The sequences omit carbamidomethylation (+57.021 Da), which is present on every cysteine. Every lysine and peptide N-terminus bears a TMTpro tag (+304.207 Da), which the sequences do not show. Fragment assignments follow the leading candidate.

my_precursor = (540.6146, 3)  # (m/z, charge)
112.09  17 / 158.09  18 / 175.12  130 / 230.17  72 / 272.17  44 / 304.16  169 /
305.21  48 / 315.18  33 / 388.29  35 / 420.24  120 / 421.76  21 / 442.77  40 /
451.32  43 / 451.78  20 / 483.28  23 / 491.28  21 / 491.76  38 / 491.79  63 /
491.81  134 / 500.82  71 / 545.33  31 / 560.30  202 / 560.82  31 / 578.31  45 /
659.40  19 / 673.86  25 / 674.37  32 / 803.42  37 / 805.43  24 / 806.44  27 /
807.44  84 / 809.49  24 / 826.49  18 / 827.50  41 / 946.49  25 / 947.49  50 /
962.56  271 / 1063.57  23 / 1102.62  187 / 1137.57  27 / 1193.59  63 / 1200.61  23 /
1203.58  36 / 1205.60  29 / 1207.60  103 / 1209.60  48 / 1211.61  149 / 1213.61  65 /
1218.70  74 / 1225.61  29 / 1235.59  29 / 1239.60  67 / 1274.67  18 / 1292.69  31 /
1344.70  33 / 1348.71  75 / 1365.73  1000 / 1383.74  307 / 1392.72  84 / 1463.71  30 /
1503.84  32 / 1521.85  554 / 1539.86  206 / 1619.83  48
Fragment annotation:
y(1) +R 175.12
y(2) +E 304.16
y(5) +PKE 962.56
b(1) +D 420.24
b(2) +A 491.28
y(1)-NH3 158.09
y(7)-H3PO4 1102.62
b(3)-H3PO4 560.30
b(5)-H3PO4++ 545.33
b(6)-H3PO4 1218.70
parent 1619.83
internal PKE 659.40
immonium R-NH3 112.09
cleaved tag 305.21
Proposed peptides:
1) DAS[Phospho]PKEER - 99%
Backbone bonds with an ion: 5 of 7
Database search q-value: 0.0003
Protein match: Probable ATP-dependent RNA helicase DDX23 (Ddx23, D3Z0M9)
Location: 12-19
Order not fixed by the main ion series: P4-E6

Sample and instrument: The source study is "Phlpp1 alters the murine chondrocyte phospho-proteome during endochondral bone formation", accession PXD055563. The sample comes from Mus musculus. Conditions of this sample: material: chondrocytes; extract: phosphopeptide enriched (Fe-NTA); fraction: 12. The proteins were cleaved with trypsin. The experiment used Orbitrap Fusion Lumos as its mass spectrometer.